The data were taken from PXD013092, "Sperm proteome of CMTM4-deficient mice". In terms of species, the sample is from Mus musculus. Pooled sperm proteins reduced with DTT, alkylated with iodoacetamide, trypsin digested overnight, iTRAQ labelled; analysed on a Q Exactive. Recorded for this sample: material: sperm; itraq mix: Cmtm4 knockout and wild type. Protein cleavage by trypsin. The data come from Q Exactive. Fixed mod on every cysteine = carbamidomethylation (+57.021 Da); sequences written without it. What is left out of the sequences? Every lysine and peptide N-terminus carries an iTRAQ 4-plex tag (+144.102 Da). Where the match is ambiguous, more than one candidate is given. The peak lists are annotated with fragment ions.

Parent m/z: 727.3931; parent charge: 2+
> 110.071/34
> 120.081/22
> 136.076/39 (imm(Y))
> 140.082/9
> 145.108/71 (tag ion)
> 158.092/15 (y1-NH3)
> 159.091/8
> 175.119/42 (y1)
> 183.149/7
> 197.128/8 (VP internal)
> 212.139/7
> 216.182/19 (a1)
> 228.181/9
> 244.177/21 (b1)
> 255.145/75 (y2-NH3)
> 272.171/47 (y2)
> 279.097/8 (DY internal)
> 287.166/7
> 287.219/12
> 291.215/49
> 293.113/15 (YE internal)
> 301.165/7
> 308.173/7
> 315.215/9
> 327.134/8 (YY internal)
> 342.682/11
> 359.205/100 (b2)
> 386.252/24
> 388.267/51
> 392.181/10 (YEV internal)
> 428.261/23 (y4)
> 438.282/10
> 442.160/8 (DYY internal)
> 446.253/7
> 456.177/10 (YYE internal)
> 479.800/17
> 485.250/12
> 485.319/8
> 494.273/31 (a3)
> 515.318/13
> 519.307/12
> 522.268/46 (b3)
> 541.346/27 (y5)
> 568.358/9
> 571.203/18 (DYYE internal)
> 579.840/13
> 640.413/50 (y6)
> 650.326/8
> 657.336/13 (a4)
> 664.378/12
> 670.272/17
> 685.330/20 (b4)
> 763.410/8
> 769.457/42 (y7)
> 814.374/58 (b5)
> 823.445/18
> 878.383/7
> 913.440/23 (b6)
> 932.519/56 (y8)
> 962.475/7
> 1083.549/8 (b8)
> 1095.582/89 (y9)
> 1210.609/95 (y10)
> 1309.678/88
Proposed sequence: VDYYEVLGVPR (confidence 0.99)
Modifications: only the fixed ones
Molecular formula: C65[13C]3H104N15[15N]O19
Error: -1.2 ppm
Intensity explained: 67%
Backbone bonds with an ion: 10 of 10
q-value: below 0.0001
Source protein: DnaJ homolog subfamily B member 3 (Dnajb3, O35723)